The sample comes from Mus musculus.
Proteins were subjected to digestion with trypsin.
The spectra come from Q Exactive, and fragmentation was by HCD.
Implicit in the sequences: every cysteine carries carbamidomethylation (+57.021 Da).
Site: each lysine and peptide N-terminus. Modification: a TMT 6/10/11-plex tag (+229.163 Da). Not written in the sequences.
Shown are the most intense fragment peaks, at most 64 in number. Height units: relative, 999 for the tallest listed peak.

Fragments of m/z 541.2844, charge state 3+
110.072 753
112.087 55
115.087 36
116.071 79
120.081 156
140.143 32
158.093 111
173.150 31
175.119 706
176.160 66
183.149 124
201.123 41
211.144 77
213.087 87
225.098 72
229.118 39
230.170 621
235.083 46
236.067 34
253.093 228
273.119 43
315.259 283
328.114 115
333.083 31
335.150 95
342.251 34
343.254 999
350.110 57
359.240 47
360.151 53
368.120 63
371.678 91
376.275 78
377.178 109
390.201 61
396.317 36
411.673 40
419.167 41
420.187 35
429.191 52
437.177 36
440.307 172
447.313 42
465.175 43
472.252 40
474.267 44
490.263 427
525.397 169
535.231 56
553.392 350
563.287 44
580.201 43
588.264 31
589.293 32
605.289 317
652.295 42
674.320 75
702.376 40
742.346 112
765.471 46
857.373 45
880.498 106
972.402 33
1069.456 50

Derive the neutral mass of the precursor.
Neutral mass = 3 × (m/z − 1.00728) = 1620.831 Da.

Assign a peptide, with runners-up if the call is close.
LPLPDDHDLSDR (0.99)

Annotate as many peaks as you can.
b1+: 343.254
imm H: 110.072
y1+: 175.119
cleaved tag: 230.170
y4+: 490.263
b3+: 553.392
y5+: 605.289
a1+: 315.259
DH internal: 253.093
b2+: 440.307
a3+: 525.397
PL-CO internal: 183.149
PDD internal: 328.114
y6+: 742.346
y1-NH3+: 158.093
y3+: 377.178
b6+: 880.498
y6++: 371.678
PD internal: 213.087
PL internal: 211.144
DH-CO internal: 225.098
DDH internal: 368.120
y9++: 535.231
imm R-NH3: 112.087
y3-NH3+: 360.151
y7++: 429.191
y9+: 1069.456
b5+: 765.471
y7+: 857.373
PDDHD internal: 580.201
y2-NH3+: 273.119
PDDH internal: 465.175
LS internal: 201.123
y4-H2O+: 472.252
DL internal: 229.118
y7-H2O++: 420.187
y8+: 972.402
y5-NH3+: 588.264

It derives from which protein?
Isoform 2 of Nesprin-1 (Syne1, Q6ZWR6-2), residues 368 to 379; the same sequence is also encoded elsewhere (other genes: 2).

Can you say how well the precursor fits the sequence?
From the calculated m/z, 541.2843, an error of +0.2 ppm follows.

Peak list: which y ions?
y1, y3, y4, y5, y6, y7, y8 and y9.

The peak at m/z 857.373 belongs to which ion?
m/z 857.373 is y7+: the last 7 residues (DHDLSDR), charge 1+.